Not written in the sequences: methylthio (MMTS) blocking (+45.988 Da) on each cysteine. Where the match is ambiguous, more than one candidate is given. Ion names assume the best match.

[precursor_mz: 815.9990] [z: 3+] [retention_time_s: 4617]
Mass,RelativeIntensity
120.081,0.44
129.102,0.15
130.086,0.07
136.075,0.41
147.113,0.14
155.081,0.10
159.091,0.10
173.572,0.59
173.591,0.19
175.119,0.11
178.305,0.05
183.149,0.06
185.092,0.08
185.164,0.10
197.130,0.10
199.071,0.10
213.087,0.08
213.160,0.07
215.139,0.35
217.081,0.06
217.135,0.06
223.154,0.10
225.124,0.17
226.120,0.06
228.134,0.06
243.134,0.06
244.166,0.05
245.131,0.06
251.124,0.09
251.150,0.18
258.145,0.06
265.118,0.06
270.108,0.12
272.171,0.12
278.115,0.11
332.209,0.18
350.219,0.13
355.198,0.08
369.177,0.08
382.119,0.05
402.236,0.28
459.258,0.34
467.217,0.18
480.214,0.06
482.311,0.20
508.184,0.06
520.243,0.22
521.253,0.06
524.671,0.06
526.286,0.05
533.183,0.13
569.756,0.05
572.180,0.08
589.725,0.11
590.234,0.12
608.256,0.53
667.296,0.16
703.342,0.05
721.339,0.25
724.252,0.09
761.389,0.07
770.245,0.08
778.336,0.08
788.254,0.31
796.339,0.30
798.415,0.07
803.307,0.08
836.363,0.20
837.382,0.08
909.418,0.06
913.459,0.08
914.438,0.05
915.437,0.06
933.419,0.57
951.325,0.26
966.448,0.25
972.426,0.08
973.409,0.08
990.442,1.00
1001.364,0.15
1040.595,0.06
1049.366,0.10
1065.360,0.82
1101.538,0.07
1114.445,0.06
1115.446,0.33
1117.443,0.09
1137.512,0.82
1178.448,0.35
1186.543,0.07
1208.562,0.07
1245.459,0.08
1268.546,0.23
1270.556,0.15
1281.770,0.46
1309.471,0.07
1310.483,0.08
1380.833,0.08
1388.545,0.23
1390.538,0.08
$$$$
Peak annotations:
| m/z | ion |
|---|---|
| 147.113 | y1 |
| 402.236 | y4 |
| 459.258 | y5 |
| 608.256 | y6 |
| 721.339 | y7 |
| 836.363 | y8 |
| 933.419 | y9 |
| 467.217 | y9^2 |
| 990.442 | y10 |
| 1137.512 | y11 |
| 1268.546 | y12 |
| 572.180 | b5 |
| 788.254 | b7 |
| 951.325 | b8 |
| 1065.360 | b9 |
| 533.183 | b9^2 |
| 1178.448 | b10 |
| 589.725 | b10^2 |
| 1309.471 | b11 |
| 129.102 | y1-H2O |
| 130.086 | y1-NH3 |
| 972.426 | y10-H2O |
| 973.409 | y10-NH3 |
| 199.071 | b2-CH4SO |
| 382.119 | b3-H2O |
| 508.184 | b5-CH4SO |
| 724.252 | b7-CH4SO |
| 770.245 | b7-H2O |
| 1001.364 | b9-CH4SO |
| 524.671 | b9-NH3^2 |
| 1114.445 | b10-CH4SO |
| 155.081 | internal-GP |
| 185.092 | internal-PD-CO |
| 213.087 | internal-PD |
| 217.081 | internal-SE |
| 217.135 | internal-IM-CO |
| 228.134 | internal-NI |
| 245.131 | internal-IM |
| 270.108 | internal-GPD |
| 278.115 | internal-YN |
| 520.243 | internal-EYNI |
| 120.081 | imm(F) |
| 136.075 | imm(Y) |
| 1310.483 | b11 iso1 |
Peptide: DM[Oxidation]HGDSEYNIMFGPDICGPGTK
Est. probability: 0.99
Alternatives: nothing close
Modifications: oxidation on M2 | Monoisotopic mass: 2444.9745 Da | Organism: Mus musculus | Precursor neutral mass: 2444.975 Da | Stretches of unproven order: D1-D5, S6-E7, P19-T21

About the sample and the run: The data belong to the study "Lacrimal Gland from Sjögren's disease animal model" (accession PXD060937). Material from Mus musculus was analysed. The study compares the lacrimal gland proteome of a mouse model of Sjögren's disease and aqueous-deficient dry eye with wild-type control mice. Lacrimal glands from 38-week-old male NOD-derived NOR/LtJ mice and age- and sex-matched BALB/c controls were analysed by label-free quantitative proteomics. Sample details: material: lacrimal gland; strain: BALB/c; health: healthy control; time: 38 weeks of age; extract: urea lysate, S-Trap tryptic digest. Peptides were generated by digestion with trypsin. Spectra were recorded on Orbitrap Fusion ETD using HCD fragmentation.